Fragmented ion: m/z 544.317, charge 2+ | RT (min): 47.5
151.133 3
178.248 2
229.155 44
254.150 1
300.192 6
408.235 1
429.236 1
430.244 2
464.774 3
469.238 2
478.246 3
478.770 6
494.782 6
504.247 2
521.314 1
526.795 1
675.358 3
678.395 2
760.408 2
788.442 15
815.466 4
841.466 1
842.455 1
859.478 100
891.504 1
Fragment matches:
mz,ion
229.155,y2
300.192,y3
430.244,b9(2+)
478.770,b10(2+)
494.782,y10(2+)
675.358,b7
678.395,y7
788.442,b8
841.466,b9-H2O
842.455,b9-NH3
859.478,b9
891.504,y9
Leading candidate: VPNVHGALAPL [99%]
Elemental formula: C50H82N14O13; Theoretical neutral mass: 1086.6186 Da; Share of listed intensity explained: 87%; Cleavages seen: 7 of 10; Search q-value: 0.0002; Source protein: Polypyrimidine tract-binding protein 1 (PTBP1, P26599); Position in protein: 327-337; Taxon: Homo sapiens; Measured neutral mass: 1086.619 Da; Stretches of unproven order: N3-V4, H5-A7

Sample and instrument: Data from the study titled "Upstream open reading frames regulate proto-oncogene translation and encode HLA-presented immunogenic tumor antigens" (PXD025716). Organism(s): Homo sapiens. Sample details: material: CD34-enriched hematopoietic progenitor cells from mobilized blood; clinical group: benign (no hematological malignancy); extract: HLA class I peptides (W6/32 immunoaffinity); method: nano-LC-MS/MS, Orbitrap Fusion Lumos, CID, positive. No protease digestion was performed before the peptides were measured. Dissociation method: CID.